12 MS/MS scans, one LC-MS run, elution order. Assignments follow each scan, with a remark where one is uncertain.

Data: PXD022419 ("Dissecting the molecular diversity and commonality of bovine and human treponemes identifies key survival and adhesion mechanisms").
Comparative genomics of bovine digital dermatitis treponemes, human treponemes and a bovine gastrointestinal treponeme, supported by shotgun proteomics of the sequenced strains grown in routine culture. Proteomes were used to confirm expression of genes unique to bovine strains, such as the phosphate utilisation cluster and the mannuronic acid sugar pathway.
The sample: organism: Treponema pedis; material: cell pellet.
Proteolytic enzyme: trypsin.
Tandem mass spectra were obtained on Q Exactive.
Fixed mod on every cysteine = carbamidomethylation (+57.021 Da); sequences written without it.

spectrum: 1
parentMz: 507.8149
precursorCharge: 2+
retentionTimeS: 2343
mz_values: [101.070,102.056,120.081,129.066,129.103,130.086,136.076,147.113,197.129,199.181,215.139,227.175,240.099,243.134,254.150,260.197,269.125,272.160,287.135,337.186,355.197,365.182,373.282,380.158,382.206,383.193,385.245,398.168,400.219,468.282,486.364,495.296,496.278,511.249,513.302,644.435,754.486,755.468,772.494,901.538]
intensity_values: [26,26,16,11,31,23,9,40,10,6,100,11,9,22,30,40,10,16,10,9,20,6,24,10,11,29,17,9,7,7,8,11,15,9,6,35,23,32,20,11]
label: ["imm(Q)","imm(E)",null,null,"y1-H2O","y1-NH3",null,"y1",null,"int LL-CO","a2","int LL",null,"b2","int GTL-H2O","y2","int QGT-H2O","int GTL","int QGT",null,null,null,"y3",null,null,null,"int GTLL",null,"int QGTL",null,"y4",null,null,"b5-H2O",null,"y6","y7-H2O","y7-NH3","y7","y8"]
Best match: LEQGTLLLK - firm
Chemical formula: C46H83N11O14 | Precursor error: +3.1 ppm | Source protein: Chemotaxis protein CheA (cheA, S5ZLZ8) | Order not fixed by the main ion series: G4-T5

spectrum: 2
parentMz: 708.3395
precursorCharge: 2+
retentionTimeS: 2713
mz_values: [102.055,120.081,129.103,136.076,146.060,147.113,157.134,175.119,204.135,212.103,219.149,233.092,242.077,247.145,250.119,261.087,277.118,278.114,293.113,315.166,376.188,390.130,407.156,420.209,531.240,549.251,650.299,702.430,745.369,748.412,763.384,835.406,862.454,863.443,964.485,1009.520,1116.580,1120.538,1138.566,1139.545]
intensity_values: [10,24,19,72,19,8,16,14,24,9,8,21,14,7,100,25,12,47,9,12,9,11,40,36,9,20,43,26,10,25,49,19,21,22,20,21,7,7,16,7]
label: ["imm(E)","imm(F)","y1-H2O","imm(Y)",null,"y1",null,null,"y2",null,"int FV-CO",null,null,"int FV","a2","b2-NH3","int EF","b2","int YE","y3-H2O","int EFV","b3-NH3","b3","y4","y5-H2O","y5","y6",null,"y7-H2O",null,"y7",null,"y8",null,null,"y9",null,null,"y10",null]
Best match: NYEFVLTESEGK - firm
Chemical formula: C63H94N14O23 | Precursor error: +2.0 ppm | Source protein: Trypsin domain-containing protein (TPE_2799, S6A5D3) | Order not fixed by the main ion series: N1-Y2, S9-E10
Likely co-fragmented peptide: AIDHGINNPNITDGQFAGLR, charge 3, m/z 708.36; its peaks: y1 = 175.119, y7 = 748.412, b8 = 835.406, y8 = 863.443, y9 = 964.485

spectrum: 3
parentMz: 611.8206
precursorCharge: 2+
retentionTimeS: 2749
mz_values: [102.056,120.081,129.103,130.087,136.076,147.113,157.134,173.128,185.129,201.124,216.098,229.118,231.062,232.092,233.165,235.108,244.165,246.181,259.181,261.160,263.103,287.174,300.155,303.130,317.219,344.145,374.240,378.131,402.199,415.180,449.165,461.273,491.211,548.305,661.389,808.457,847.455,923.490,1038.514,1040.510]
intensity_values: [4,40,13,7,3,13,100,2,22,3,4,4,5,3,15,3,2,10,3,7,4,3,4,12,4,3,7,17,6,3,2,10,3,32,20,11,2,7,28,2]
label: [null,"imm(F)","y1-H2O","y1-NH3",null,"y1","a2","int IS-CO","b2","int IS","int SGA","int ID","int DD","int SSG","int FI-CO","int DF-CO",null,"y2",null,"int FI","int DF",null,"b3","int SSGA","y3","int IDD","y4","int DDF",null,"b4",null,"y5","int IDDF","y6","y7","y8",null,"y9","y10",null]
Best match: AIDDFISSGAVK - firm
Chemical formula: C54H87N13O19 | Precursor error: +2.1 ppm | Source protein: Trypsin domain/PDZ (TPE_2201, S5ZWC2) | Order not fixed by the main ion series: A1-I2

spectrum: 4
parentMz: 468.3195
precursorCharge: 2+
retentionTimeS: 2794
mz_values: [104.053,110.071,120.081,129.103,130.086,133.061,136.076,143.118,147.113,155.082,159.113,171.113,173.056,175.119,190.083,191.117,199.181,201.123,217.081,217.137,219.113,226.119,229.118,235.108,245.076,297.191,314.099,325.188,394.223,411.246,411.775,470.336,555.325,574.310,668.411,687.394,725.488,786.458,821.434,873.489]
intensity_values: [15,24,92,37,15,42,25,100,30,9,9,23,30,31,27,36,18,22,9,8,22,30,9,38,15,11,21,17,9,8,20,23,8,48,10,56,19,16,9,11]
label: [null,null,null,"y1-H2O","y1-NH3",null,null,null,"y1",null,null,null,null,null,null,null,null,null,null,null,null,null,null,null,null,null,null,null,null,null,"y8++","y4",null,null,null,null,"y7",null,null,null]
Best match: IPAAIPIIK - good
Chemical formula: C46H82N10O10 | Precursor error: +3.1 ppm | Source protein: Uncharacterized protein (TPE_0494, S5ZSC8) | Order not fixed by the main ion series: A3-I5, P6-I8

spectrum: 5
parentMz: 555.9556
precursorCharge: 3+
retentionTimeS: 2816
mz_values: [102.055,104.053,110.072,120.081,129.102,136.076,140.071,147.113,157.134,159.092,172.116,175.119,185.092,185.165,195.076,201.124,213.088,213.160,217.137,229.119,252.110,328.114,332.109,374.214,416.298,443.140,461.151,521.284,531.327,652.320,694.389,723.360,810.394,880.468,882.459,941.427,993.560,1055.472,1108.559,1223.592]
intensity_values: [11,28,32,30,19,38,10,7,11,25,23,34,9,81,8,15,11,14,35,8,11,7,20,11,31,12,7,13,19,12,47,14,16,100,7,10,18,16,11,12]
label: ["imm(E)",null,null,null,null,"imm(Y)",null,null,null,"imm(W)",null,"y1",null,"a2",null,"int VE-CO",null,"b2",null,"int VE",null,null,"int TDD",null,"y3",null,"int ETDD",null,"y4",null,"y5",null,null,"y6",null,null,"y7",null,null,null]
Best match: LVETDDIWYDKIR - firm
Chemical formula: C76H116N18O24 | Precursor error: +2.4 ppm | Source protein: Lipoprotein (TPE_1955, S6A8U3) | Order not fixed by the main ion series: L1-V2, E3-D6, K11-I12
Likely co-fragmented peptide: MIINHNMSAMFAQR, charge 3, m/z 555.27; its peaks: y3 = 374.214, y4 = 521.284, y5 = 652.320, b6 = 723.360, y7 = 810.394, y9 = 1055.472

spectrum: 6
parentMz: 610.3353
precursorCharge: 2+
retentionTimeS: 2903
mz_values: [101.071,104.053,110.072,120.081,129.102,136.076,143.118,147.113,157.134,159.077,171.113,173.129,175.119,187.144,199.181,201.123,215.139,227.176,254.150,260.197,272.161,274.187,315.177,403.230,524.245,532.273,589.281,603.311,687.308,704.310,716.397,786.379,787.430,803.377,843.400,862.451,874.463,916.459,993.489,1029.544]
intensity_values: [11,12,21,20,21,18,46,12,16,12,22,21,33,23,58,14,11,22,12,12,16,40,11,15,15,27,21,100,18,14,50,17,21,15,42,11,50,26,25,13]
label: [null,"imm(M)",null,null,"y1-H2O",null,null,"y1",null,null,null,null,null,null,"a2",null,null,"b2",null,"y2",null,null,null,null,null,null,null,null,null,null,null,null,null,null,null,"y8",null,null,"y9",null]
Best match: IIMSADLTDIK - good
Chemical formula: C53H94N12O18S | Precursor error: +2.5 ppm | Source protein: Band 7 protein (TPE_0773, S6A861) | Order not fixed by the main ion series: S4-D9
Likely co-fragmented peptide: IEGHSYVGISAIAEEVR, charge 3, m/z 610.65; its peaks: y1 = 175.119, y2 = 274.187, y3 = 403.230, b5 = 524.245, y4 = 532.273, y5 = 603.311, b6 = 687.308, y6 = 716.397, b7 = 786.379, y7 = 787.430, b8 = 843.400, y8 = 874.463

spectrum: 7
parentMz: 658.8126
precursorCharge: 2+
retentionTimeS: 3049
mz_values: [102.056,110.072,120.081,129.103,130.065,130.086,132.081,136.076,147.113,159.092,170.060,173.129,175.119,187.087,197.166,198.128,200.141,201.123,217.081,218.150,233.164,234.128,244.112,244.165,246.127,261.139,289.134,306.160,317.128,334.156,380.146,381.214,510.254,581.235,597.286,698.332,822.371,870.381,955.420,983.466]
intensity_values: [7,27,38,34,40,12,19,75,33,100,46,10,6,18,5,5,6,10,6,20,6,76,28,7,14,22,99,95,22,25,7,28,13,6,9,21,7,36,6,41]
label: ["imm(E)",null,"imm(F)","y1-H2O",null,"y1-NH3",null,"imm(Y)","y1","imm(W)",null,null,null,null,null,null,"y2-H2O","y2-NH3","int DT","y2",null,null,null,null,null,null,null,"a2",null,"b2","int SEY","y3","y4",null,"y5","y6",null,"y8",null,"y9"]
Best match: WFLGDTSEYAK - firm
Chemical formula: C62H85N13O19 | Precursor error: +1.7 ppm | Source protein: Sigma factor regulatory protein (TPE_0741, S5ZKZ1) | Order not fixed by the main ion series: W1-F2, G4-D5

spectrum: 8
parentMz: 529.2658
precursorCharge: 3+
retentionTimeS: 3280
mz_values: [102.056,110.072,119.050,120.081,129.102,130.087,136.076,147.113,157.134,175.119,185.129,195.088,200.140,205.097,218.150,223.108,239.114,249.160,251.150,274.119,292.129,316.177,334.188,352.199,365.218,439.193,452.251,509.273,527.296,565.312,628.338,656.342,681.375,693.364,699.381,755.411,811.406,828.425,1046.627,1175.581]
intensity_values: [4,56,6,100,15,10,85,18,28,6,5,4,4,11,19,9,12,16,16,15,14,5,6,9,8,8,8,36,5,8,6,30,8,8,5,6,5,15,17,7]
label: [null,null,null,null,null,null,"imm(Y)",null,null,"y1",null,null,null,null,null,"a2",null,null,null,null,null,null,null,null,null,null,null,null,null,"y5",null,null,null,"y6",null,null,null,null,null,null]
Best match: SYNAICALQGLGYR - tentative
Likely co-fragmented peptide: YLLHTAEVFGSFAK, charge 3, m/z 528.28; its peaks: y1 = 147.113, y2 = 218.150, y3 = 365.218, y4 = 452.251, y5 = 509.273, b4 = 527.296, y6 = 656.342, b6 = 699.381, y7 = 755.411, b7 = 828.425

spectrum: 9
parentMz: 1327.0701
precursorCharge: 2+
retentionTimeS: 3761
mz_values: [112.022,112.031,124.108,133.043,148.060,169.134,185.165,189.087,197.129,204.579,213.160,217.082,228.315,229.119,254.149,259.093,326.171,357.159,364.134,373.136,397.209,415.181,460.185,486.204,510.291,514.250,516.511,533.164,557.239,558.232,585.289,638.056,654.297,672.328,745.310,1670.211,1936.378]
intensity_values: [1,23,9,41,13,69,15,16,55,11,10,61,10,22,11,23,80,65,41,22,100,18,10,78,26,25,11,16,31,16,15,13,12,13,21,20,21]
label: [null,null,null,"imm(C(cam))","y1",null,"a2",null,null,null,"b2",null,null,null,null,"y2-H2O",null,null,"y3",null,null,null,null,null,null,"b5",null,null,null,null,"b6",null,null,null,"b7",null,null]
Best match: VIDADACISCGACAGVCPVEAISEE - good
Chemical formula: C106H173N29O42S4 | Precursor error: +3.0 ppm | Source protein: Ferredoxin, 2(4Fe-4S) (TPE_2357, S6A4V7) | Order not fixed by the main ion series: V1-I2, D3-D5, I8-I22, S23-E24

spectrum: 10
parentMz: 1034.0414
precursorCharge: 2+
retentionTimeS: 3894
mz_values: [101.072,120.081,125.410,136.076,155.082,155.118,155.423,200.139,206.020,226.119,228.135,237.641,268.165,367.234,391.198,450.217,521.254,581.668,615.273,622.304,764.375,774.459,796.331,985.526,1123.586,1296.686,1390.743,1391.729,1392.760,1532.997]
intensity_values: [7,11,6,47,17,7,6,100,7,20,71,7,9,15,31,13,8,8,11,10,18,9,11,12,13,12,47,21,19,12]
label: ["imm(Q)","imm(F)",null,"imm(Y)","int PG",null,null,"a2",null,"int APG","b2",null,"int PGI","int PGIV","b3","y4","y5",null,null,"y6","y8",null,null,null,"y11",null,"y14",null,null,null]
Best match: NIYSQAPGIVFLAATASSEK - good
Chemical formula: C93H147N23O30 | Precursor error: -0.1 ppm | Source protein: Uncharacterized protein (TPE_1204, S6A8E7) | Order not fixed by the main ion series: N1-I2, S4-A6, P7-I9, V10-L12, S17-K20

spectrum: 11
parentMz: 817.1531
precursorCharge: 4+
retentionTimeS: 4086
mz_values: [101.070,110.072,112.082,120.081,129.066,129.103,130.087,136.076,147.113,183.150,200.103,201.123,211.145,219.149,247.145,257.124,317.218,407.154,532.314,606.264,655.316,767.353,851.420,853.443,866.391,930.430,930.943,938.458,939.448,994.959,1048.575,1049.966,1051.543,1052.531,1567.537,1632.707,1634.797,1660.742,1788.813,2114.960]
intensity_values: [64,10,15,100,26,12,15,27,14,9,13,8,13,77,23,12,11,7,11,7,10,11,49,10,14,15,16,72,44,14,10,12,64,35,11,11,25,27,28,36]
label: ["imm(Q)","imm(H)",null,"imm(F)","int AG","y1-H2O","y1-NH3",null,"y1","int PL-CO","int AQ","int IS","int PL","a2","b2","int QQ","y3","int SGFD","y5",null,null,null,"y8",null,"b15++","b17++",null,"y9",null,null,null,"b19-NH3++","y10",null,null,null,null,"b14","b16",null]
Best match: VFDDSDMHKPLEFVAGAQQVISGFDSQAVK - good
Chemical formula: C145H221N37O47S | Precursor error: +2.2 ppm | Source protein: peptidylprolyl isomerase (TPE_2774, S6A5C3) | Order not fixed by the main ion series: V1-F2, D3-V14, Q18-V20, G23-D25, S26-Q27, A28-V29

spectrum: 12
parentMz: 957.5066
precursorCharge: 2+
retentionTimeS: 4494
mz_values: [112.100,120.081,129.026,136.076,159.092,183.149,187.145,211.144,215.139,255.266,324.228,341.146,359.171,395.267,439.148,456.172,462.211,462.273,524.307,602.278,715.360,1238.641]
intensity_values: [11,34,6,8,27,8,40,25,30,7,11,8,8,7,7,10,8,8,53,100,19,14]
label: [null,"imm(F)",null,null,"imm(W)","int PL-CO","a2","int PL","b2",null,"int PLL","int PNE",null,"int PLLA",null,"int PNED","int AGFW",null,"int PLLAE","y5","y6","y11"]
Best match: TIAGFWPLLAEIPNEDK - tentative or TLAGFWPLIAEIPNEDK - tentative
These differ only by I and L, which have the same mass.